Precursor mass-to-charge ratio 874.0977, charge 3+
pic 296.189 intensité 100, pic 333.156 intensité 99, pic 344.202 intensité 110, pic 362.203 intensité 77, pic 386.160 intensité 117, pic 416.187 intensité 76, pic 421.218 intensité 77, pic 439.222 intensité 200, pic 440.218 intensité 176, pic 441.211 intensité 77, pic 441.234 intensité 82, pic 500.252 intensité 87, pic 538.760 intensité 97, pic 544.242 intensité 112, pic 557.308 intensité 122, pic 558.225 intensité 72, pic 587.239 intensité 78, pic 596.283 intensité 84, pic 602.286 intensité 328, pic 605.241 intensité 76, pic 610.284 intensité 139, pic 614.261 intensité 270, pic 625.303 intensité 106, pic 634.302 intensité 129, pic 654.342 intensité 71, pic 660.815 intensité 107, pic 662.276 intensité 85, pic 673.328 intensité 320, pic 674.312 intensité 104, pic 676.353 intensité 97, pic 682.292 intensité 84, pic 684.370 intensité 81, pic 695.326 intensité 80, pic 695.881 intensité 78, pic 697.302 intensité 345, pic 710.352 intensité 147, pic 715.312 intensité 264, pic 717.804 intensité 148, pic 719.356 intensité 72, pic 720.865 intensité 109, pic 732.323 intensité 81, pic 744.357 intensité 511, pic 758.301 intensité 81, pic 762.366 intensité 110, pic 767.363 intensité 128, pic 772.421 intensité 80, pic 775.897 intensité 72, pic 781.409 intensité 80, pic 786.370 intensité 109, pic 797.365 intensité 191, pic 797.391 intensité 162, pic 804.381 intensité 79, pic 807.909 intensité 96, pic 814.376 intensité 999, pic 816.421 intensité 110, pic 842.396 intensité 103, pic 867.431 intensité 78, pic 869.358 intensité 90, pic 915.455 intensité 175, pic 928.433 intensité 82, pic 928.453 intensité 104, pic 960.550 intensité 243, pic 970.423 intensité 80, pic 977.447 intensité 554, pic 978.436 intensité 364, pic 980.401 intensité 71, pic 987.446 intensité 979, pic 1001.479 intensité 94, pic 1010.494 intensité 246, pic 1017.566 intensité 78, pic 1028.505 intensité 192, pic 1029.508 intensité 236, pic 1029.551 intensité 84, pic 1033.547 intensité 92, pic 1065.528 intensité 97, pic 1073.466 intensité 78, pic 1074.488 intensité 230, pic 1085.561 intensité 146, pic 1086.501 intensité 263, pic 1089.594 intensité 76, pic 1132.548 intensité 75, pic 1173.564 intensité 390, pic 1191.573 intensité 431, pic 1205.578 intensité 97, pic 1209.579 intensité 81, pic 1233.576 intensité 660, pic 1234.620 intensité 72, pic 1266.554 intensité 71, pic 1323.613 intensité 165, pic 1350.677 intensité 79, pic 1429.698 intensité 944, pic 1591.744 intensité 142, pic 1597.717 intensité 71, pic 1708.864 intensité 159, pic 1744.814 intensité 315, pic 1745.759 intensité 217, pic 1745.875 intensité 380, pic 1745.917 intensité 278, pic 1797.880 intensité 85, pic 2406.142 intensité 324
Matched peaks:
439.222 y3
602.286 y4
673.328 y5
744.357 y6
987.446 y8
1086.501 y9
1233.576 y10
1429.698 y12
2406.142 y21
654.342 b7
1028.505 b10
1191.573 b11
970.423 y8-NH3
1010.494 b10-H2O
1173.564 b11-H2O
557.308 int. PVFVN
614.261 int. PLGGDC[+71.0371]
1029.508 b10 isotope
Putative peptide: TIPLGGDC[+71.0371]TVYPVFVNEAAYYEK, almost certain
Mods: propionamide on C8
Mass error: +5.6 ppm
Intensity explained: 37%
Bond coverage: 11 of 22
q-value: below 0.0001
Neutral mass: 2619.271 Da
Stretches of unproven order: T1-I2, P3-D7, C8-V10, P12-V13, N16-E17, Y21-K23

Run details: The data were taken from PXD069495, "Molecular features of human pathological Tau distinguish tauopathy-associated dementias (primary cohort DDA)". This sample is of Homo sapiens origin. Recorded for this sample: material: cerebral cortex; clinical group: Alzheimer disease; extract: sarkosyl-insoluble fraction. Digestion was done with trypsin. Mass spectrometer used: timsTOF Pro.